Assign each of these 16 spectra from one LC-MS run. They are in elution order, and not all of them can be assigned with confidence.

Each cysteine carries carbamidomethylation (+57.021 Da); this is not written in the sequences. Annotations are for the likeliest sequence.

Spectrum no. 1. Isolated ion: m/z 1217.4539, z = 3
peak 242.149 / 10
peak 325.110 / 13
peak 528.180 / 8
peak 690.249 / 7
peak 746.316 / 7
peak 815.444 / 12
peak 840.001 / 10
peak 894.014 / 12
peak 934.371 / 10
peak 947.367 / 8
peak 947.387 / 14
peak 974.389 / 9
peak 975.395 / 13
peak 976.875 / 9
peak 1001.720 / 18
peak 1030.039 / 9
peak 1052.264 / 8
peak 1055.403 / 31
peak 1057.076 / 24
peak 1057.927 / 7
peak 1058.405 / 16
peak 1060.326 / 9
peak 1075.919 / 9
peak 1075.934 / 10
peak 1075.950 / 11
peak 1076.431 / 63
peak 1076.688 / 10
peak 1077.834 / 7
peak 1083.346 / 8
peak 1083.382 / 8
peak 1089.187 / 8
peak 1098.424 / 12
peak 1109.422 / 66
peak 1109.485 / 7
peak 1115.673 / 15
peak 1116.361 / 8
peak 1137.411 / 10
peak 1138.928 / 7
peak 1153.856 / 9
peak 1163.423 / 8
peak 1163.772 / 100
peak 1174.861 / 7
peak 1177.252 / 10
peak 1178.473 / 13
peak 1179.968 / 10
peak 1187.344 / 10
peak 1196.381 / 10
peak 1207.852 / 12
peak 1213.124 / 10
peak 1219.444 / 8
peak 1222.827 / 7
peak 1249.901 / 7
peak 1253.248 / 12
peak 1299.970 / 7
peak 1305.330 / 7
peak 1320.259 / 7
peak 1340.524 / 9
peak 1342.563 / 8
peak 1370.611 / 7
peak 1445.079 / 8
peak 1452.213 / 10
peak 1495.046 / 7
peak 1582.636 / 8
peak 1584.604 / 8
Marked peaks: no ion series assigned
Leading candidate: none found

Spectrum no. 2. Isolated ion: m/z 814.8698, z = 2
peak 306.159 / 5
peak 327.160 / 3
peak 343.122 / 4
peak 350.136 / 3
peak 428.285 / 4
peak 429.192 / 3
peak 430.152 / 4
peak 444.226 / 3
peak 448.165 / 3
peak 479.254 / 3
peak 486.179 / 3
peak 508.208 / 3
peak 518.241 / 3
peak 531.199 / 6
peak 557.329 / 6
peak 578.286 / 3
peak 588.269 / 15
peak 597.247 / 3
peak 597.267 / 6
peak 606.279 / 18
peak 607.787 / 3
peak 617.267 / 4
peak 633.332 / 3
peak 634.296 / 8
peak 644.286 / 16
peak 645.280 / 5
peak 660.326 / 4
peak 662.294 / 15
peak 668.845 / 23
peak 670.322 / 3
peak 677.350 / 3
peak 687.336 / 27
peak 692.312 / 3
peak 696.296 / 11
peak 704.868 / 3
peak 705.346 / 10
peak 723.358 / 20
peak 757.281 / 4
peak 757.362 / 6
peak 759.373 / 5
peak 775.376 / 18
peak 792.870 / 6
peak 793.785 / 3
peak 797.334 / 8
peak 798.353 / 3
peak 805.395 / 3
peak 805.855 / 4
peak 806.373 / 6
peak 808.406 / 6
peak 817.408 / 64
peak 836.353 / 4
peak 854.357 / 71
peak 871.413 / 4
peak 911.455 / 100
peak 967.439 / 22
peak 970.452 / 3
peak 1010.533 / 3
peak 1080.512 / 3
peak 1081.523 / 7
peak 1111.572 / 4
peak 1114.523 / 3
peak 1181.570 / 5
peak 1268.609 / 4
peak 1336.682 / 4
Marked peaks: y2 (306.159), y4 (508.208), y6 (696.296), y7 (797.334), y8 (854.357), y9 (967.439), y10 (1080.512), y11 (1181.570), y12 (1268.609), b5 (448.165), b7 (662.294), b8 (775.376), y8-H2O (836.353), b4-H2O (343.122), b5-H2O (430.152), b6-H2O (531.199), b7-H2O (644.286), b8-H2O (757.362), a7 (634.296), p-H2O(2+) (805.855)
Leading candidate: SGESSTLLGTTSSDMR
Confidence in the match: good, 90%
Alternative assignments: n/a
Modified residues: none; Calculated mass: 1627.7359 Da; Explained intensity: 34%

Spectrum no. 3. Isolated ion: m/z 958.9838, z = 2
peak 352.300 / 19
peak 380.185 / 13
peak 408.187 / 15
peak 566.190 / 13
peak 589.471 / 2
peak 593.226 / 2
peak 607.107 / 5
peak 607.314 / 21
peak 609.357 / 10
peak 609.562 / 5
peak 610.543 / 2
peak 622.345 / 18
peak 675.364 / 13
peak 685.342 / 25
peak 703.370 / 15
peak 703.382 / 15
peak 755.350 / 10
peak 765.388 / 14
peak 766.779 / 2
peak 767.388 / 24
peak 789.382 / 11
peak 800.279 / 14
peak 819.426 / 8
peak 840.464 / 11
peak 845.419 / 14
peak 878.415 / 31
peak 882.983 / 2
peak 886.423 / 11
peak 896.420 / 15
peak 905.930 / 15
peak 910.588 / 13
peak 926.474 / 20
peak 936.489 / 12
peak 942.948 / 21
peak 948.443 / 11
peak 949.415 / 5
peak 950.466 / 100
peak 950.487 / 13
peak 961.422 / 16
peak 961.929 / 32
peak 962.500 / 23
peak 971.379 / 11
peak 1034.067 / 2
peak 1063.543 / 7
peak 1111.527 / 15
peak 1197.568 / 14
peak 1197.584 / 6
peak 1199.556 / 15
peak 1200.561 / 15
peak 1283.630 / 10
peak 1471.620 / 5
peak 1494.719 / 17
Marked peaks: y6 (767.388), y10 (1197.568), y14(2+) (845.419), b5 (607.314), b9 (1063.543), b13 (1494.719), b6-NH3 (703.370), p-NH3(2+) (950.466)
Leading candidate: QVLEHLSQQSESQYLK
Confidence in the match: good, 90%
Alternative assignments: n/a
Modified residues: none; Calculated mass: 1915.9640 Da; Explained intensity: 28%

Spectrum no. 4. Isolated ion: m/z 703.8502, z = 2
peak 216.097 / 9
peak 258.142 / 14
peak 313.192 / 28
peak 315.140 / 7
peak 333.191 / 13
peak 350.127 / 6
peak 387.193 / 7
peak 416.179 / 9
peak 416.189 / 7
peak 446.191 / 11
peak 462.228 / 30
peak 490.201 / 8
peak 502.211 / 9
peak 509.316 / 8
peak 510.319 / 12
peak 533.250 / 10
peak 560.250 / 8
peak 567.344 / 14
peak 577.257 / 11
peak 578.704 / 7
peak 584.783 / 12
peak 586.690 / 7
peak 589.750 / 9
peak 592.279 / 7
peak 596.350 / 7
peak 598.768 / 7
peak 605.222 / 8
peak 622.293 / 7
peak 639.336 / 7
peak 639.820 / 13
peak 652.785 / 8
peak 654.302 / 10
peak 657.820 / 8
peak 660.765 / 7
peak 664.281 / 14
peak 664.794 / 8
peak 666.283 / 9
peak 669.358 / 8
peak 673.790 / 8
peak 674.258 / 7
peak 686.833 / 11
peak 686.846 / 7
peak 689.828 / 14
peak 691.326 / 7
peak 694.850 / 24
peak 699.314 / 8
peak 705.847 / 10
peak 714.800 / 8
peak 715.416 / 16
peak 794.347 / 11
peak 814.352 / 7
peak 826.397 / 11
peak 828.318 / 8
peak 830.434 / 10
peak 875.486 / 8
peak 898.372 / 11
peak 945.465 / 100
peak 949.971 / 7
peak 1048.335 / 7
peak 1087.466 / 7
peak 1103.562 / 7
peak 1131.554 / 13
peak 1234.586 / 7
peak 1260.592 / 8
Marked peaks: y3 (462.228), y4 (577.257), y5 (664.281), y7 (898.372), b3 (313.192), b5 (509.316), b6 (596.350), b8 (830.434), b9 (945.465), b10 (1131.554), b11 (1260.592), y2-H2O (258.142), y6-NH3 (794.347), b11-NH3(2+) (622.293), a10 (1103.562), p-H2O(2+) (694.850)
Leading candidate: GVRPVSFSDWEK
Confidence in the match: firm, 98%
Alternative assignments: n/a
Modified residues: none; Calculated mass: 1405.6990 Da; Explained intensity: 42%

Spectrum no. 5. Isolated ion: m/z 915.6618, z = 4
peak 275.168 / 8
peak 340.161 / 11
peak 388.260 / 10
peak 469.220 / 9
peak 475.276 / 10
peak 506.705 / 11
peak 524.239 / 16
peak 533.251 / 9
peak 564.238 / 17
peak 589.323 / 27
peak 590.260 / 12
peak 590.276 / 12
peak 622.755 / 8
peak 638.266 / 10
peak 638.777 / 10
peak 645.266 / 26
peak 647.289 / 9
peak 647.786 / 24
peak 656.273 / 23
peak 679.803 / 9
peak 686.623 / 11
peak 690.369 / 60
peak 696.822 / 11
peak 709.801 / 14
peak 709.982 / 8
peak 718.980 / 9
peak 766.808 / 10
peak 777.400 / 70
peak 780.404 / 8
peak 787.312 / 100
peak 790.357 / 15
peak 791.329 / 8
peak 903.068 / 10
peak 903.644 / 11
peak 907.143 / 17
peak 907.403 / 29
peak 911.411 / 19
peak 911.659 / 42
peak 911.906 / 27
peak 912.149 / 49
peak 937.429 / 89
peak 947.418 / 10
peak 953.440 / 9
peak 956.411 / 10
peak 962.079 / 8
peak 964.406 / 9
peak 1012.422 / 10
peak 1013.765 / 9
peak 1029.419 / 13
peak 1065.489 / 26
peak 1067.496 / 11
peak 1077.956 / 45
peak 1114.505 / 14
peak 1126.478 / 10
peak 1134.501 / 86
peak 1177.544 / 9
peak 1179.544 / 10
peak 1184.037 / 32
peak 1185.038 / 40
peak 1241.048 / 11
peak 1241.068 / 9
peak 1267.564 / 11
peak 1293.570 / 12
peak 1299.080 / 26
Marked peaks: y2 (275.168), y4 (475.276), y5 (589.323), y6 (690.369), y7 (777.400), y8 (937.429), y8(2+) (469.220), y9 (1065.489), y9(2+) (533.251), y11 (1293.570), y11(2+) (647.289), y12(2+) (696.822), b6 (656.273), b7 (787.312), b9 (1012.422), b11(2+) (645.266), b13(2+) (766.808), b19(2+) (1077.956), b19(3+) (718.980), b20(2+) (1134.501), b21(2+) (1184.037), b22(2+) (1241.068), y9-H2O(2+) (524.239), y11-NH3(2+) (638.777), y21-NH3(2+) (1177.544), b6-H2O (638.266), p-NH3(4+) (911.411), p-NH3(4+) iso1 (911.659), p-NH3(4+) iso2 (911.906), p-NH3(4+) iso3 (912.149)
Leading candidate: CIHSSAMPQNYQDSLGHEVIVNNQCSTNSLQK
Confidence in the match: firm, 99%
Alternative assignments: n/a
Modified residues: only the fixed ones; Calculated mass: 3658.6563 Da; Explained intensity: 66%

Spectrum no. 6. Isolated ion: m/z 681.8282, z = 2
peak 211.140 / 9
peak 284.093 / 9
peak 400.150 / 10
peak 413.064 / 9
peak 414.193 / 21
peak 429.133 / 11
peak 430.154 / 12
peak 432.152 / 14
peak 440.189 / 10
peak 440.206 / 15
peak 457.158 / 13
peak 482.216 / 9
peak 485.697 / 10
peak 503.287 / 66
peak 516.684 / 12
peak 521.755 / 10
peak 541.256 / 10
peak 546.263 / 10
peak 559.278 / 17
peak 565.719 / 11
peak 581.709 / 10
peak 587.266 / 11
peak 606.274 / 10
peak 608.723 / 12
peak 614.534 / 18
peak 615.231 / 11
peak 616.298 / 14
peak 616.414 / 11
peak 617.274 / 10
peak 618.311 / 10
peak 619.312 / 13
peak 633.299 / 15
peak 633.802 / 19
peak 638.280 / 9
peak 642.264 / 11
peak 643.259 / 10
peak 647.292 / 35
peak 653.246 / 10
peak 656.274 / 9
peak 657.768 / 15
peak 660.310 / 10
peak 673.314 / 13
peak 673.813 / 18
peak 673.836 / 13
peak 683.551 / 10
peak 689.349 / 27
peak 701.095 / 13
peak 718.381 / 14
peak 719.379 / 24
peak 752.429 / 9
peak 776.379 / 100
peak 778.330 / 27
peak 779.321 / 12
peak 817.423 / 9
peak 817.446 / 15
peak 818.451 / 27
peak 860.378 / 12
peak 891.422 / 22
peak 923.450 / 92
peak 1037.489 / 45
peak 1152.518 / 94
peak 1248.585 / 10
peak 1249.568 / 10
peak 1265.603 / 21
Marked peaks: no ion series assigned
Leading candidate: no reliable match

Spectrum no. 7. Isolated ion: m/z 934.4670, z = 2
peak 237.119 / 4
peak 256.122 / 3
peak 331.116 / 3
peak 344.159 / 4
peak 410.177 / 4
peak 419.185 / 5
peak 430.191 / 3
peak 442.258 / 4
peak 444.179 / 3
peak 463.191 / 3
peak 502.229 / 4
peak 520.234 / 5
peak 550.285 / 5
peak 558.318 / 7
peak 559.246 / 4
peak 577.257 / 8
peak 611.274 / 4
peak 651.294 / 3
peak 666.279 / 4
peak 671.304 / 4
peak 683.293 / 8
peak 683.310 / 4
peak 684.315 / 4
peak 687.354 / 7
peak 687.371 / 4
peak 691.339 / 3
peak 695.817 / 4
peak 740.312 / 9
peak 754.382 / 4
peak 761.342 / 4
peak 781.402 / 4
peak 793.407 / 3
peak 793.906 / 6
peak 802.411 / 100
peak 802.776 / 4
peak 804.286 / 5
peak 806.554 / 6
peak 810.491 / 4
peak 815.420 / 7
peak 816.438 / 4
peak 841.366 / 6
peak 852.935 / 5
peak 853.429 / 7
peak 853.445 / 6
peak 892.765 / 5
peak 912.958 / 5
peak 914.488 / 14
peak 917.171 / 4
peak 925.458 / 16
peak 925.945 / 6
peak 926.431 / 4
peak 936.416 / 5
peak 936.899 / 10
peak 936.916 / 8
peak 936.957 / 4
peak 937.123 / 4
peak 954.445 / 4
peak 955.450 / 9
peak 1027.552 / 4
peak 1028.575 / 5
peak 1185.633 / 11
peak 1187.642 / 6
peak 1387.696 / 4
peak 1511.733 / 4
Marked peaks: no ion series assigned
Leading candidate: no peptide assigned

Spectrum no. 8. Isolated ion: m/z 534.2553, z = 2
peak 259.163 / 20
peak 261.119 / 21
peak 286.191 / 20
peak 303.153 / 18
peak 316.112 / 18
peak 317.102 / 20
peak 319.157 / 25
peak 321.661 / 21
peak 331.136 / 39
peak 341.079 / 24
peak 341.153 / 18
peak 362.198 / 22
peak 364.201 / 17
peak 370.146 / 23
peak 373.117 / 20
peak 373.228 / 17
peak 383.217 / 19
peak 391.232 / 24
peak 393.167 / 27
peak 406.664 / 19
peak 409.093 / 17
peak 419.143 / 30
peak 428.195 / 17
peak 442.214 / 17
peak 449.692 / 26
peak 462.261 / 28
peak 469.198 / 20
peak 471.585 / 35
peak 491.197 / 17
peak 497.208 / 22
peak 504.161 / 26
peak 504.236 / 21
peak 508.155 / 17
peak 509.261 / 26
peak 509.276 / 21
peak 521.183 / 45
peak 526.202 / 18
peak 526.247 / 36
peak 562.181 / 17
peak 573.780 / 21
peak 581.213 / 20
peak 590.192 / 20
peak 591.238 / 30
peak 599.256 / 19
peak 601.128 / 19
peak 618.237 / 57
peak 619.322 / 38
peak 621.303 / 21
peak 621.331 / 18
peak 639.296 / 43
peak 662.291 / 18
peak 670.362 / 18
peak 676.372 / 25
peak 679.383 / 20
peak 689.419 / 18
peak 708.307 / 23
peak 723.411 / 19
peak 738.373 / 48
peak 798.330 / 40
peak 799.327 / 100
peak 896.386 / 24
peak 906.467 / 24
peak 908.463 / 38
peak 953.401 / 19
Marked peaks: no ion series assigned
Leading candidate: none found

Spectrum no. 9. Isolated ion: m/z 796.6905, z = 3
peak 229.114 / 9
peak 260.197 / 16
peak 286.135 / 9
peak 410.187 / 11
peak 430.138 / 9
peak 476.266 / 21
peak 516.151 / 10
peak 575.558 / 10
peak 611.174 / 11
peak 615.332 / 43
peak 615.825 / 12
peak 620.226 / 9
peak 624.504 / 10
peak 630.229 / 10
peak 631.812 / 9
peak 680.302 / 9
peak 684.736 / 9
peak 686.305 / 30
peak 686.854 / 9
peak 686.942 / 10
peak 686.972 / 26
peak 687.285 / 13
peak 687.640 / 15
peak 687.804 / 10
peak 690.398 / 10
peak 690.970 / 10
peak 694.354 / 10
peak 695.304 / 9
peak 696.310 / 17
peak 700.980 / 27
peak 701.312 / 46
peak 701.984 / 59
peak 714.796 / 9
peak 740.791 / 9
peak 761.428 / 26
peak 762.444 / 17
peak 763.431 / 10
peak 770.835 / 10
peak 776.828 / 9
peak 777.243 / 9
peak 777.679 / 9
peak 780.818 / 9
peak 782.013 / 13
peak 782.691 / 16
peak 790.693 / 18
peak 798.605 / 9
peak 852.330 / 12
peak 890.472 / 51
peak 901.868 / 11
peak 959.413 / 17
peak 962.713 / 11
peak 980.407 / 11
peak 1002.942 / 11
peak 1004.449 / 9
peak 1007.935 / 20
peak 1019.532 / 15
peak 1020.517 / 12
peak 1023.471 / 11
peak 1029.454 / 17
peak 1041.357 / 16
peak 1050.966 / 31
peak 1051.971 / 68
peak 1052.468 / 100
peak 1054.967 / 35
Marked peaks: no ion series assigned
Leading candidate: no reliable match

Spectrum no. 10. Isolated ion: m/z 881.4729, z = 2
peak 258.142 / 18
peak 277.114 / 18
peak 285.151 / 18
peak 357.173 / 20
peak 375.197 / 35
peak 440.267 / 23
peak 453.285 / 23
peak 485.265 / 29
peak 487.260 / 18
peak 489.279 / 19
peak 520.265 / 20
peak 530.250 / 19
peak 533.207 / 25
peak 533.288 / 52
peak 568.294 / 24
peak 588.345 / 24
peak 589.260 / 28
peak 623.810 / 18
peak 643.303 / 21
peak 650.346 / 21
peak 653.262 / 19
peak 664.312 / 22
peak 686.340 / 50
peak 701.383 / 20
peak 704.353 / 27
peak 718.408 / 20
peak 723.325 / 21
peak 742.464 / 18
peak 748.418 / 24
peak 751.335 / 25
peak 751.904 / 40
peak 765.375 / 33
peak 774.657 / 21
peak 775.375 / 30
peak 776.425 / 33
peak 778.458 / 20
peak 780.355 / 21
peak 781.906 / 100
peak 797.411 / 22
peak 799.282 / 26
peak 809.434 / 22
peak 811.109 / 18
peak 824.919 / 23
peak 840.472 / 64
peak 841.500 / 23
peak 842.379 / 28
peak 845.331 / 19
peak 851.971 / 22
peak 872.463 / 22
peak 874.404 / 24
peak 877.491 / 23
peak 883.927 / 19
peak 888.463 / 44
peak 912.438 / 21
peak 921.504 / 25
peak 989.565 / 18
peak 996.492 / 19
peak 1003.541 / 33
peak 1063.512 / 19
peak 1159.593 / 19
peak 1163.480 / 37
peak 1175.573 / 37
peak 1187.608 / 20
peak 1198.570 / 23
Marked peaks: no ion series assigned
Leading candidate: no reliable match

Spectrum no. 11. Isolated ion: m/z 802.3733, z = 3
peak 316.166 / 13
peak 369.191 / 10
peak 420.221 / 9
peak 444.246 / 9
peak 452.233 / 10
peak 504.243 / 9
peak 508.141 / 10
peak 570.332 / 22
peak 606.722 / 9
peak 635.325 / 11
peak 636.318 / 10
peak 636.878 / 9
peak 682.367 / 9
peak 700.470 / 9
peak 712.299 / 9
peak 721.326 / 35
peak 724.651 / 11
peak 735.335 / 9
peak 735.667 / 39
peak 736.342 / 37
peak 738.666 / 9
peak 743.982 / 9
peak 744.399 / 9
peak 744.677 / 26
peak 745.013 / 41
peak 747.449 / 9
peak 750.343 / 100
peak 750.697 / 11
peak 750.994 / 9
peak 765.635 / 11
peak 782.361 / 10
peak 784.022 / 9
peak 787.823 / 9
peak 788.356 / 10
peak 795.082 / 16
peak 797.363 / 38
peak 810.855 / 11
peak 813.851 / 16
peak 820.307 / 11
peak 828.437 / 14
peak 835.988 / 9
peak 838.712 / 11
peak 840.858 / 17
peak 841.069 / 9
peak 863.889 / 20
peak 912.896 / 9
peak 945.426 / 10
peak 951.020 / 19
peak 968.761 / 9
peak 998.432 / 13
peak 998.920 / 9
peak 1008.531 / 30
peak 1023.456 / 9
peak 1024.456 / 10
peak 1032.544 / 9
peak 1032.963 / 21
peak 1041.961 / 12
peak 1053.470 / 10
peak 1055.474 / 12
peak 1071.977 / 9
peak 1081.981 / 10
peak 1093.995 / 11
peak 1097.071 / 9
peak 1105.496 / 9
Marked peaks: no ion series assigned
Leading candidate: not identified

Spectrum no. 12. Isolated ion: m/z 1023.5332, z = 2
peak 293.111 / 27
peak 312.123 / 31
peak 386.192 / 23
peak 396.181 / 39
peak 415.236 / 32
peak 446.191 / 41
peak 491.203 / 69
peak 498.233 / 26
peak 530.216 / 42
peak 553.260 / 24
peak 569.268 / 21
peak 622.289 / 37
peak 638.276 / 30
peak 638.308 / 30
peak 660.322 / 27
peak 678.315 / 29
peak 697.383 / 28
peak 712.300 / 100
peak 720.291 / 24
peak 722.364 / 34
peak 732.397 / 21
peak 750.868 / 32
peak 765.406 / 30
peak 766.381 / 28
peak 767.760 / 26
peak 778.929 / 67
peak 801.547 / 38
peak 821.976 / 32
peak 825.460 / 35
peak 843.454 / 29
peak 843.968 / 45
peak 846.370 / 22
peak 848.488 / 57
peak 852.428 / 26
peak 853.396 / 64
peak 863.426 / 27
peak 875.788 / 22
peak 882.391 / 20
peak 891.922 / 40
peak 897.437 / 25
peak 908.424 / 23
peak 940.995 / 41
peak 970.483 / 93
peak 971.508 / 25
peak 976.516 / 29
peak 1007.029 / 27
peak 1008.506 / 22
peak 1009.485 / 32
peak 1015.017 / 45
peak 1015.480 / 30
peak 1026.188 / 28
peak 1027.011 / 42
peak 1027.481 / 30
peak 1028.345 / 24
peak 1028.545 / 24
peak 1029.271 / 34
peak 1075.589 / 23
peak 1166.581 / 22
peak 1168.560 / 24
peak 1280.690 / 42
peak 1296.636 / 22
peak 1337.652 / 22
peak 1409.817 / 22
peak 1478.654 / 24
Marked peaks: no ion series assigned
Leading candidate: none found

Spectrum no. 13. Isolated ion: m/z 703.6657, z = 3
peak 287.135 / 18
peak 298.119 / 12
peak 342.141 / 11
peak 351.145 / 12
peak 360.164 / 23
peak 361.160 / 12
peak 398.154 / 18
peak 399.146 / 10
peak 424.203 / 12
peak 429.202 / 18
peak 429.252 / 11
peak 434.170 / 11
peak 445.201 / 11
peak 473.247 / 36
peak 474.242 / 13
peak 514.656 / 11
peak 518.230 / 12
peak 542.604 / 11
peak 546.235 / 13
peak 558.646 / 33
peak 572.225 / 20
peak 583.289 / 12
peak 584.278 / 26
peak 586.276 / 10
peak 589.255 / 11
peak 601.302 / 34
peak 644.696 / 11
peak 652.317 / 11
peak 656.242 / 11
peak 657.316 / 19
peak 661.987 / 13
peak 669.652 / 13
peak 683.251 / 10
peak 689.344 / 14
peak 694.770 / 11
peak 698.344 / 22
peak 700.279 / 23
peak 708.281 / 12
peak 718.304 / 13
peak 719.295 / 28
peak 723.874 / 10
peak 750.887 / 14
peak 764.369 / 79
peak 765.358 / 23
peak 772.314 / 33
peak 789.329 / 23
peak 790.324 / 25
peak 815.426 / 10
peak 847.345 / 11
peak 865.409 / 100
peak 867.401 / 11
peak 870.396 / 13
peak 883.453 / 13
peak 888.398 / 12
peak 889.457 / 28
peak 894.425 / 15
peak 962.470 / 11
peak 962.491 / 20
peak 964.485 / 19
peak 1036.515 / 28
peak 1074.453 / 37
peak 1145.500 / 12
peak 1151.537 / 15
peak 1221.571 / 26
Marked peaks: no ion series assigned
Leading candidate: none found

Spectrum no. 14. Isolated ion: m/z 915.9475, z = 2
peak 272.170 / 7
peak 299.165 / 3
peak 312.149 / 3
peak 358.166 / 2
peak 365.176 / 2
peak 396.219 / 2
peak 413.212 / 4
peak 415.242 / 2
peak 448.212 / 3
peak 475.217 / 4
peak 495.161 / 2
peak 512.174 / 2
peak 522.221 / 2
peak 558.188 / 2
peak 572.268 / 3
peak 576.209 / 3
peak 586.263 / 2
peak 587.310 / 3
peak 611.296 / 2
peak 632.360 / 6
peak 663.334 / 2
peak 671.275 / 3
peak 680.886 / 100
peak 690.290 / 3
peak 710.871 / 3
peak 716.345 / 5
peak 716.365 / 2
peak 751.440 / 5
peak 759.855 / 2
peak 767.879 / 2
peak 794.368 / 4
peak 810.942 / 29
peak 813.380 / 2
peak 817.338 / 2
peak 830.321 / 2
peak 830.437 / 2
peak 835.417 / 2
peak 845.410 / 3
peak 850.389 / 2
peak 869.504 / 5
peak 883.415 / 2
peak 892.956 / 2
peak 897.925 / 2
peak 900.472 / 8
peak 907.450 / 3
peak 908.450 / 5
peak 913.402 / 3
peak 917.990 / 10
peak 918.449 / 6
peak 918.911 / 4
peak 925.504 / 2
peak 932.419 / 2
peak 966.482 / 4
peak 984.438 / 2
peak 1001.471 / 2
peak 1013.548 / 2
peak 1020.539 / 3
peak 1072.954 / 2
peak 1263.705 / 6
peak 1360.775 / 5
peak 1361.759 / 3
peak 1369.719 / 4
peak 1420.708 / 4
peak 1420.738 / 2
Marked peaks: y2 (272.170), y5 (587.310), y6 (716.365), y8 (900.472), y9 (1013.548), y12 (1369.719), b6 (576.209), b8 (817.338), b10 (1001.471), y15-H2O(2+) (835.417), b6-H2O (558.188), b7-H2O (671.275), b9-NH3 (913.402), b10-NH3 (984.438)
Leading candidate: AACSADLQLALESLDPR isolated at M+1
Confidence in the match: good, 90%
Alternative assignments: n/a
Modified residues: only the fixed ones; Calculated mass: 1828.8989 Da; Explained intensity: 14%

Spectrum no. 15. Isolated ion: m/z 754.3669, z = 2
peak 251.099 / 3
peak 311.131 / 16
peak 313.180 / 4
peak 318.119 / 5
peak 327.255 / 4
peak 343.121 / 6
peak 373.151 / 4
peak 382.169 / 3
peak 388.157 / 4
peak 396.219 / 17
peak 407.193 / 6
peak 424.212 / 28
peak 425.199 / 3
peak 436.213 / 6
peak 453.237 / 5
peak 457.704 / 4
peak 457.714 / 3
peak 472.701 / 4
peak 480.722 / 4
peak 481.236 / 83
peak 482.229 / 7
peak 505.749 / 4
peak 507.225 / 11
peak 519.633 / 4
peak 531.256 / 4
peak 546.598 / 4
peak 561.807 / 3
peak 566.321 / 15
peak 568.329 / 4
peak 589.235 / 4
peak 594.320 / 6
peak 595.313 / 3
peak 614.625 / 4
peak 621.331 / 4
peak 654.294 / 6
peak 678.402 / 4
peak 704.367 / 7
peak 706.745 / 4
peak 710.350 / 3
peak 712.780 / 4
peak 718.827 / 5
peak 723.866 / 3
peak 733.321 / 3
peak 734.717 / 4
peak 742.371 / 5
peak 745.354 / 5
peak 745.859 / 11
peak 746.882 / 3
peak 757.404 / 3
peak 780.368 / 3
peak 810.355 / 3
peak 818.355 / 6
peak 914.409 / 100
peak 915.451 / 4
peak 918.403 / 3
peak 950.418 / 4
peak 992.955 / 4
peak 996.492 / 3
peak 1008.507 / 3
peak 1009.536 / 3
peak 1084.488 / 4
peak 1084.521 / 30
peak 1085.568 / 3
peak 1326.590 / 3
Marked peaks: y4 (507.225), y5 (654.294), y7 (914.409), y7(2+) (457.714), y9 (1084.521), b4 (311.131), b5 (424.212), b6 (481.236), b7 (594.320), y2-NH3 (318.119), b5-NH3 (407.193), a5 (396.219), a6 (453.237), a7 (566.321), p-H2O(2+) (745.354), p-NH3(2+) (745.859)
Leading candidate: [-17.0265]-QGAAIGIPYFTACR
Confidence in the match: good, 90%
Alternative assignments: n/a
Modified residues: cyclisation to pyroglutamate on the N-terminus; Calculated mass: 1506.7289 Da; Explained intensity: 65%

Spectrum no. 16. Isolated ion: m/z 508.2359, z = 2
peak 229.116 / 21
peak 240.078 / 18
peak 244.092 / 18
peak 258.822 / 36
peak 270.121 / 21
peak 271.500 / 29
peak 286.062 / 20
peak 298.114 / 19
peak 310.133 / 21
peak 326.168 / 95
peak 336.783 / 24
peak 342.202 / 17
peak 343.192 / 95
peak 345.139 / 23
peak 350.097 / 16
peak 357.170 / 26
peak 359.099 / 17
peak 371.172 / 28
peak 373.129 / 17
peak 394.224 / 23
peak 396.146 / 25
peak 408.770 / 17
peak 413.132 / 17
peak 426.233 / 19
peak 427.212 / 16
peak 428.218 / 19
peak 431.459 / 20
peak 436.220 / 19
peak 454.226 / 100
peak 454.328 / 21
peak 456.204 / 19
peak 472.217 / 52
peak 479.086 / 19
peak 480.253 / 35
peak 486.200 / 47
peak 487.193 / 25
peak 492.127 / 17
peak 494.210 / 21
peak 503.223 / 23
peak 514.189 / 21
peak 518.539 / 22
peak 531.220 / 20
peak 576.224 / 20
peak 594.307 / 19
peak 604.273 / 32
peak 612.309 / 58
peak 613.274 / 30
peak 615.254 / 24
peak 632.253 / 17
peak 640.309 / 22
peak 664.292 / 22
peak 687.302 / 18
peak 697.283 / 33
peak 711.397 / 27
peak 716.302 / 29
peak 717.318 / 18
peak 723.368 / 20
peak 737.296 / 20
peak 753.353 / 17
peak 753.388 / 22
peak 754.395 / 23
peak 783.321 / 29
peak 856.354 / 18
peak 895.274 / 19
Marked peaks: no ion series assigned
Leading candidate: unassigned

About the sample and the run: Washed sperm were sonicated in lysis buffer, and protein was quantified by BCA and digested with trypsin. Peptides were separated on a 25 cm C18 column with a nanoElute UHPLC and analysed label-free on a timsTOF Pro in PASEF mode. Conditions of this sample: organism: Macaca fascicularis; material: sperm. Protease used: trypsin. Note that the instrument was timsTOF Pro.